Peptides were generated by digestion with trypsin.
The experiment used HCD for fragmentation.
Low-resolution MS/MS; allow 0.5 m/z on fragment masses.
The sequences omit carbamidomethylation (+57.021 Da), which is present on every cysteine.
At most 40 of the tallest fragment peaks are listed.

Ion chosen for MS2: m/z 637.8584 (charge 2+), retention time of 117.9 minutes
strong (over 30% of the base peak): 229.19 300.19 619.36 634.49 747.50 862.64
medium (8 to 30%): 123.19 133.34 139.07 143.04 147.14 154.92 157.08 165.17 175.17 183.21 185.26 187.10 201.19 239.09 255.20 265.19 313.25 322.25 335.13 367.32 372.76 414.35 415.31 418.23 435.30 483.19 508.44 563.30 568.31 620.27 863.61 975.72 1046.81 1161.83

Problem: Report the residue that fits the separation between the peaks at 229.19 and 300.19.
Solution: Delta = 71.00; match: alanine (A) (residue mass 71.04).

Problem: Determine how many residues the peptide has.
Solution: Peptide length = 11 residues.

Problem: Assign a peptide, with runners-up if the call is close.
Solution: LDALDLAQLFR
ID confidence: 99%

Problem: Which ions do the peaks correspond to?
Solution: 175.17 -> y1 | 322.25 -> y2 | 435.30 -> y3 | 563.30 -> y4 | 634.49 -> y5 | 747.50 -> y6 | 862.64 -> y7 | 975.72 -> y8 | 1046.81 -> y9 | 1161.83 -> y10 | 229.19 -> b2 | 300.19 -> b3 | 157.08 -> y1-H2O | 418.23 -> y3-NH3 | 201.19 -> a2 | 863.61 -> y7 iso1

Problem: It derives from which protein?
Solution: 6-aminohexanoate-cyclic-dimer hydrolase (DR_0235, Q9RXS1), residues 53 to 63.

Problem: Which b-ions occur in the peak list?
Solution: b2 and b3.

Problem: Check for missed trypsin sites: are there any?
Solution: No site was missed.